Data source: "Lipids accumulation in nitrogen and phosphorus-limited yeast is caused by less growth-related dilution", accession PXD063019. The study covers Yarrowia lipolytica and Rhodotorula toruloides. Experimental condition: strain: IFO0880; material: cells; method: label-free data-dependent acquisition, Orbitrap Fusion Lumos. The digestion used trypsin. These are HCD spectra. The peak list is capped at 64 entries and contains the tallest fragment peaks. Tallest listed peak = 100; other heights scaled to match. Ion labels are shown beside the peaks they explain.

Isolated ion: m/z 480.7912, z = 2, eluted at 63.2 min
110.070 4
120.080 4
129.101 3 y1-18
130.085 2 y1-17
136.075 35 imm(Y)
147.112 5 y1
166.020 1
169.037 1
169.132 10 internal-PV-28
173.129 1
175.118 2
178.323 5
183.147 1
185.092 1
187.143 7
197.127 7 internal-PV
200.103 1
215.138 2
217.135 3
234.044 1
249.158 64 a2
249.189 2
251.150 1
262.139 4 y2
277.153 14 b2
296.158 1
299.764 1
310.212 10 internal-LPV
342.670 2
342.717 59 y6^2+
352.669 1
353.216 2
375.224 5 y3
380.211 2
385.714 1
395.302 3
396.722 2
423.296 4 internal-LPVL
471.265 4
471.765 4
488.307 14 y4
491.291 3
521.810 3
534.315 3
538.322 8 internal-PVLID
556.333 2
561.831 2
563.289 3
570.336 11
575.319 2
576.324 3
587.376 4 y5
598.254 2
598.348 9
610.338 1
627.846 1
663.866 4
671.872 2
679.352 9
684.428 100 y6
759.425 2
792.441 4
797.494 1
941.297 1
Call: YLPVLIDK (0.99)
Modifications: none | Molecular formula: C47H77N9O12 | Precursor error: -1.4 ppm | Matched intensity: 73% | Bonds covered: 6 of 7 | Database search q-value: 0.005 | Precursor neutral mass: 959.568 Da | Order not fixed by the main ion series: Y1-L2